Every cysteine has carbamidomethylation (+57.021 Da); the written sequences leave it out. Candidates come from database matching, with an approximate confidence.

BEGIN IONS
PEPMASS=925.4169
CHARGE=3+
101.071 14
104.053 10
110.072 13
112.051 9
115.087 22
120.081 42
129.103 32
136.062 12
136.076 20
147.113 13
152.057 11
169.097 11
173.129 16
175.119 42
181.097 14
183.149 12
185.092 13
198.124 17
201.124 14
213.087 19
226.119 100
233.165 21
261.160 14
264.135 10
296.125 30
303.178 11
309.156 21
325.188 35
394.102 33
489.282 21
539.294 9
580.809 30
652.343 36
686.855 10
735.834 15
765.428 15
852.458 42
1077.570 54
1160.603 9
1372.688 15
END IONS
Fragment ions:
175.12: y1
303.18: y2
489.28: y4
652.34: y5
765.43: y6
852.46: y7
1077.57: y9
539.29: y9++
735.83: y12++
261.16: b2
1160.60: y10-H3PO4
580.81: y10-H3PO4++
1372.69: y12-H3PO4
233.17: a2
173.13: SI-CO internal
185.09: PD-CO internal
198.12: PQ-CO internal
201.12: SI internal
213.09: PD internal
226.12: PQ internal
325.19: PQV internal
394.10: PDT[Phospho] internal
101.07: imm Q
104.05: imm M
120.08: imm F
136.08: imm Y
Peptide call: LFETDENMPQVPDT[Phospho]PQSIYSVQR
Estimated confidence: probable
Competing matches: none close
Calculated mass: 2773.2306 Da | Mass error: -0.6 ppm | Matched intensity: 75% | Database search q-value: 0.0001 | Order not fixed by the main ion series: L1-F2, E3-V11, P12-T14, P15-Q16, S20-V21

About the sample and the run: Origin (species): Neurospora crassa. Sample details: strain: FGSC 2489; genotype: wild type; medium: Vogel's salts, pre-grown on 2% sucrose; treatment: D-xylose; dose: 2 mM; time: 2 minute; extract: IMAC phosphopeptide enrichment. Proteins were cut into peptides with trypsin. The mass spectrometer was Q Exactive.